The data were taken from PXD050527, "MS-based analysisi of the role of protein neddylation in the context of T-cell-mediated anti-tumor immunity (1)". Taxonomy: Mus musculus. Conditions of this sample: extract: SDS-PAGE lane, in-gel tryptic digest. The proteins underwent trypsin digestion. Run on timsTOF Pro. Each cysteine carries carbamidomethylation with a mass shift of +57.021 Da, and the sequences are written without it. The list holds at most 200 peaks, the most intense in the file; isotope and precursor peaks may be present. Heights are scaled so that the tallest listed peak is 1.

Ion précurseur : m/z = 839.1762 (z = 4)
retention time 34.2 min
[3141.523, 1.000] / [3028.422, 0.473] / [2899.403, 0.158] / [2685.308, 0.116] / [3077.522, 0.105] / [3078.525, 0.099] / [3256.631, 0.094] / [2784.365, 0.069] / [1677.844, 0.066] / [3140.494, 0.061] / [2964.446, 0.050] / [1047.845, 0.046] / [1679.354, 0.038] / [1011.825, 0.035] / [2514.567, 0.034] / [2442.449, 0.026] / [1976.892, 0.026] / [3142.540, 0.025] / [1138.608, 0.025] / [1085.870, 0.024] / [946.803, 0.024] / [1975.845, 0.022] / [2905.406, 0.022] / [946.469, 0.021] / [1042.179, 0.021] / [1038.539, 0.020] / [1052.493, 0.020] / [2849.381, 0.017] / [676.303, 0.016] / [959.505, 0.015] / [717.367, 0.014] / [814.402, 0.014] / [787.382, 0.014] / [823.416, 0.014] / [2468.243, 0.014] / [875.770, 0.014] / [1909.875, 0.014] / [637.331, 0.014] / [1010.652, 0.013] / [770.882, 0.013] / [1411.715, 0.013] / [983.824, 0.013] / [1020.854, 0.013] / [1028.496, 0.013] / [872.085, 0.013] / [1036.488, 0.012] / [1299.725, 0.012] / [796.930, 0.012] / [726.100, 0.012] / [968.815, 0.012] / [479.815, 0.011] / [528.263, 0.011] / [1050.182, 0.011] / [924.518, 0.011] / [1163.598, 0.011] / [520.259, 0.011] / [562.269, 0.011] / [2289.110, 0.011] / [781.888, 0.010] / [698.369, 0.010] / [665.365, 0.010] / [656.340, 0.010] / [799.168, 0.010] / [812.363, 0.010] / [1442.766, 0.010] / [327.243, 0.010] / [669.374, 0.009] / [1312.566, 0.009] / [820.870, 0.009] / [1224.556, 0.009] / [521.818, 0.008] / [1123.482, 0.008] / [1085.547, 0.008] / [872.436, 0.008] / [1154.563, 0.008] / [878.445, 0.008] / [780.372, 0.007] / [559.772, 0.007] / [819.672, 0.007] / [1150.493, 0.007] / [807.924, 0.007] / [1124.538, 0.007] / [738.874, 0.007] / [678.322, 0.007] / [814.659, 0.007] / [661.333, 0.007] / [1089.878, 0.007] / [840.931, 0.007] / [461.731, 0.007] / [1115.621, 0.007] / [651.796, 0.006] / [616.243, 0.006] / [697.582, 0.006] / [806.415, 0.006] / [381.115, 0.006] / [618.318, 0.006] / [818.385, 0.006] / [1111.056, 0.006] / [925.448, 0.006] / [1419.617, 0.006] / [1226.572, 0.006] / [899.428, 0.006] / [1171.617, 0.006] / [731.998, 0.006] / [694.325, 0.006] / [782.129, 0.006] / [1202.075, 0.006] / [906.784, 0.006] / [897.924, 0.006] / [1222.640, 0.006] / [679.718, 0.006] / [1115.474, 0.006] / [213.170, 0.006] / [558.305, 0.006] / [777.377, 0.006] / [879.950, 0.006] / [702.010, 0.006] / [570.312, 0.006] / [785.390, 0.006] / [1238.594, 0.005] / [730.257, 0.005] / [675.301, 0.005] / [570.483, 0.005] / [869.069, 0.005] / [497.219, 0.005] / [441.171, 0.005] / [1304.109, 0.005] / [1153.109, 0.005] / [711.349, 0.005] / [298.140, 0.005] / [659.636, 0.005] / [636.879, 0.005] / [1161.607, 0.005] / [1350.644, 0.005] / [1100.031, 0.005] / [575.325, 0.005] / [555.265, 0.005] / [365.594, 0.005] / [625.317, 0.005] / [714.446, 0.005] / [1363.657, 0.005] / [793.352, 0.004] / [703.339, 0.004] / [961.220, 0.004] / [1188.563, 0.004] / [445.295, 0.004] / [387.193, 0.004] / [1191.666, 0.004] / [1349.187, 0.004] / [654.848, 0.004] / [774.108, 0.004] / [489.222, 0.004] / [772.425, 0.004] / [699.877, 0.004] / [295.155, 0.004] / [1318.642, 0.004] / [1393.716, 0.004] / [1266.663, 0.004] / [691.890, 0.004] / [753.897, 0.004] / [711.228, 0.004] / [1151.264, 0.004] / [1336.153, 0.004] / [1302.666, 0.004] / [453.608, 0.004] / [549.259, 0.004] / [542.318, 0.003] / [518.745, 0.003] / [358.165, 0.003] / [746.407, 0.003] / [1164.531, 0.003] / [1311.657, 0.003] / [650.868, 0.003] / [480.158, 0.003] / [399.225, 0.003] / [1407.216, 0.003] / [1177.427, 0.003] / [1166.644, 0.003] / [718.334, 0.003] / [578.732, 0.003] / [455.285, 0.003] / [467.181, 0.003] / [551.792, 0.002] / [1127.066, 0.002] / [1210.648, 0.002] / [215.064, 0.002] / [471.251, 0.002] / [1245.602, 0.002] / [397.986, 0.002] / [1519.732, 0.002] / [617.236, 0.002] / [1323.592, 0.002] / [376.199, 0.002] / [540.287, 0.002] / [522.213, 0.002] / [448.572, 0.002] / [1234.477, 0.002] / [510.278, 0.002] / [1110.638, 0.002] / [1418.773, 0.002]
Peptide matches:
#1 VILEDVAM[Oxidation]LHIKPDQFTYTSDHFETIM[Oxidation]K - 90%
Mods: oxidation on M8 and oxidation on M27
Elemental formula: C151H233N35O47S2
Calculated mass: 3352.6360 Da
Mass error: +11.8 ppm
Matched intensity: 61%
Bonds covered: 17 of 27
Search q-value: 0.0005
Protein match: Bifunctional glutamate/proline--tRNA ligase (Eprs1, Q8CGC7)
Protein positions: 251-278
Taxon: Mus musculus
Observed mass: 3352.676 Da
Stretches of unproven order: M8-L9, H10-I11, P13-Q15, F16-T17, D21-F23, E24-I26, M27-K28
Fragment matches: 637.331 is y5; 1036.488 is y8; 518.745 is y8++; 562.269 is y9++; 1224.556 is y10; 694.325 is y11++; 818.385 is y13++; 1975.845 is y16; 1052.493 is y17++; 702.010 is y17+++; 785.390 is y19+++; 872.085 is y21+++; 2685.308 is y22; 2784.365 is y23; 2899.403 is y24; 3028.422 is y25; 3141.523 is y26; 1047.845 is y26+++; 1085.547 is y27+++; 814.402 is y27++++; 455.285 is b4; 570.312 is b5; 1020.854 is b26+++; 1100.031 is y18-H2O++; 2964.446 is y25-CH4SO; 3077.522 is y26-CH4SO; 1350.644 is b23-NH3++; 358.165 is internal LED; 467.181 is internal YTSD; 471.251 is internal ILED; 814.659 is y27++++ M+1; 3078.525 is y26-CH4SO M+1; 3142.540 is y26 M+1